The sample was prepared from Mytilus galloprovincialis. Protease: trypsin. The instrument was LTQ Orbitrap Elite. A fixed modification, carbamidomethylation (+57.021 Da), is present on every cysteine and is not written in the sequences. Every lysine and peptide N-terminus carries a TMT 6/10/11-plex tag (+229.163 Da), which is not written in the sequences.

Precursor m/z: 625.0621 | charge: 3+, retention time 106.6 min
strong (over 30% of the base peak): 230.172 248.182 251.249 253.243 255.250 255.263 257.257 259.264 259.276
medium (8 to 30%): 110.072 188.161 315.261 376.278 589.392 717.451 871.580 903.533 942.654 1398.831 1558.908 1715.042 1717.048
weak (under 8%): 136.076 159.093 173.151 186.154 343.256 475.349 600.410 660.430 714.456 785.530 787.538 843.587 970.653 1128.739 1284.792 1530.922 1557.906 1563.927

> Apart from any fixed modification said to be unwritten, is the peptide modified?
None to report.

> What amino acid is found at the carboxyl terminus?
Lysine, K.

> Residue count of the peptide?
11 amino acid residues.

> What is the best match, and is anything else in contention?
IGKNVWGANVK
Confidence: 99%

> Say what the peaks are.
| m/z | ion |
|---|---|
| 230.172 | cleaved tag |
| 717.451 | y5 |
| 376.278 | y1 |
| 871.580 | b4 |
| 942.654 | a5 |
| 903.533 | y6 |
| 315.261 | a1 |
| 589.392 | y3 |
| 1398.831 | b9 |
| 660.430 | y4 |
| 843.587 | a4 |
| 475.349 | y2 |
| 970.653 | b5 |
| 1284.792 | b8 |
| 343.256 | b1 |
| 159.093 | Imm-W |
| 1530.922 | y10 |